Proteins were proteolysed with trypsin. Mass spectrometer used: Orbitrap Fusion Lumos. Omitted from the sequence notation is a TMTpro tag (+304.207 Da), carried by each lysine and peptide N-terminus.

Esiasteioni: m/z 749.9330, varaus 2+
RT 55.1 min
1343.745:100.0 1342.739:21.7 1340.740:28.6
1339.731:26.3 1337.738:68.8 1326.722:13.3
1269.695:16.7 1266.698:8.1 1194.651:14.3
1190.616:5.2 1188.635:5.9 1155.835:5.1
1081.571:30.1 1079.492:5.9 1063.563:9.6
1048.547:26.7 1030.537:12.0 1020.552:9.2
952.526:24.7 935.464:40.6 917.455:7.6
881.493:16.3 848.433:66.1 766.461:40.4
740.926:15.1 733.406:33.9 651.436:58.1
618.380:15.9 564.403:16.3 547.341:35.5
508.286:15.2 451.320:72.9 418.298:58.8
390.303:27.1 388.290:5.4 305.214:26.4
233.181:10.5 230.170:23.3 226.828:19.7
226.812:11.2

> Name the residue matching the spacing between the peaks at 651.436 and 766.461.
The step is 115.025; aspartate (D) has residue mass 115.027 and matches it.

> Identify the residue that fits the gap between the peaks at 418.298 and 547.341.
Delta = 129.043; match: glutamate (E) (residue mass 129.043).

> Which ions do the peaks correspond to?
451.320 [y1] | 564.403 [y2] | 651.436 [y3] | 766.461 [y4] | 881.493 [y5] | 952.526 [y6] | 1081.571 [y7] | 418.298 [b1] | 547.341 [b2] | 618.380 [b3] | 733.406 [b4] | 848.433 [b5] | 935.464 [b6] | 1048.547 [b7] | 1063.563 [y7-H2O] | 917.455 [b6-H2O] | 1030.537 [b7-H2O] | 390.303 [a1] | 1020.552 [a7] | 740.926 [prec-H2O^2+] | 305.214 [whole tag]

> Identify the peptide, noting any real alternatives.
- IEADDSIK 99%

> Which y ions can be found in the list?
y1, y2, y3, y4, y5, y6 and y7.

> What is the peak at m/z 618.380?
Ion b3 is the peak at m/z 618.380: the first 3 residues (IEA), charge 1+.